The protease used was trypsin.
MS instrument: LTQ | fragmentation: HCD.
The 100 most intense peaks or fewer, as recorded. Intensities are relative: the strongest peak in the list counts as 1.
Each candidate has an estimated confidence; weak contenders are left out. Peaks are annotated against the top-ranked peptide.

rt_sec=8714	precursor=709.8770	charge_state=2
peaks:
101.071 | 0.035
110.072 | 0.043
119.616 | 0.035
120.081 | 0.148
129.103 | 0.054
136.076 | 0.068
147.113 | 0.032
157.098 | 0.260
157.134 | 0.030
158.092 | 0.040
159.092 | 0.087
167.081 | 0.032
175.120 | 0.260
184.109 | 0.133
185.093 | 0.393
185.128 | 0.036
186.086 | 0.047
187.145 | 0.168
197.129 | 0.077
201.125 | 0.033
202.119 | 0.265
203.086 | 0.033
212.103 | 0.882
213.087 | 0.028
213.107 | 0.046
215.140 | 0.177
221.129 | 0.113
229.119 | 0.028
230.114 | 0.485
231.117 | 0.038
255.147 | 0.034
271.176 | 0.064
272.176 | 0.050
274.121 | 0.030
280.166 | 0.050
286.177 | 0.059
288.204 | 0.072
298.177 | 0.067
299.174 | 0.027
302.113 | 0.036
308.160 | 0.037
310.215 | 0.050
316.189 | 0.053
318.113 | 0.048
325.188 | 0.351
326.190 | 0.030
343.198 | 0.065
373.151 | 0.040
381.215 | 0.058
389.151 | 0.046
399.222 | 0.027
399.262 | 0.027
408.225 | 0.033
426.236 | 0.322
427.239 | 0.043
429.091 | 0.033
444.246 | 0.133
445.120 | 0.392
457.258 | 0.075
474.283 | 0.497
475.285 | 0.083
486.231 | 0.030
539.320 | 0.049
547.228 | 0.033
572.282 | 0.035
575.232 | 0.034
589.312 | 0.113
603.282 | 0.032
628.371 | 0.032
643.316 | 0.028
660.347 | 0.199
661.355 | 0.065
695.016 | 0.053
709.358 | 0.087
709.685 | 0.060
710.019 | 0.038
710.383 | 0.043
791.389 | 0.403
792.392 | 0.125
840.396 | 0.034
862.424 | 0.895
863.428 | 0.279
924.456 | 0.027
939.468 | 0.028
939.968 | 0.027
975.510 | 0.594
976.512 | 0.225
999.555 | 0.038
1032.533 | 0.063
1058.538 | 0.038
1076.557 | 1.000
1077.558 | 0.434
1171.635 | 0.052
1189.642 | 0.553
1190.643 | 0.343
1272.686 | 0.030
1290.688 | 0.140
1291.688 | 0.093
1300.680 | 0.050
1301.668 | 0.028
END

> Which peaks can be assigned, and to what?
175.120 is y1 +R, 288.204 is y2 +L, 474.283 is y3 +W, 589.312 is y4 +D, 660.347 is y5 +A, 791.389 is y6 +M, 862.424 is y7 +A, 975.510 is y8 +L, 1076.557 is y9 +T, 1189.642 is y10 +L, 1290.688 is y11 +T, 230.114 is b2 +(cam)-AT, 343.198 is b3 +L, 444.246 is b4 +T, 628.371 is b6 +LA, 158.092 is y1-NH3, 271.176 is y2-NH3, 457.258 is y3-NH3, 572.282 is y4-NH3, 643.316 is y5-NH3, 1058.538 is y9-H2O, 1171.635 is y10-H2O, 1272.686 is y11-H2O, 212.103 is b2-H2O, 325.188 is b3-H2O, 426.236 is b4-H2O, 539.320 is b5-H2O, 101.071 is a1, 202.119 is a2, 157.134 is LA-CO internal, 185.128 is LA internal, 187.145 is TL-CO internal, 197.129 is TL-H2O internal, 203.086 is AM internal, 215.140 is TL internal, 274.121 is AMA internal, 286.177 is TLA internal, 298.177 is TLT-H2O internal, 302.113 is DW internal, 316.189 is TLT internal, 318.113 is MAD internal, 373.151 is ADW internal, 389.151 is AMAD internal, 399.262 is LTLA internal, 159.092 is imm W, 213.107 is b2-H2O 13C, 231.117 is b2 13C, 326.190 is b3-H2O 13C, 427.239 is b4-H2O 13C, 475.285 is y3 13C, 661.355 is y5 13C, 792.392 is y6 13C, 863.428 is y7 13C, 976.512 is y8 13C, 1077.558 is y9 13C, 1190.643 is y10 13C, 1291.688 is y11 13C

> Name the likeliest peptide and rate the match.
1. (cam)-ATLTLAMADWLR: strong, 85%
2. something else: very weak, 15%

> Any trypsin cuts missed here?
No, none.

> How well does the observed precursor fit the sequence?
The theoretical m/z is 709.8767, which gives an error of +0.5 ppm.

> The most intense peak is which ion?
That's y9 at m/z 1076.557, in other words the last 9 residues (TLAMADWLR), charge 1+.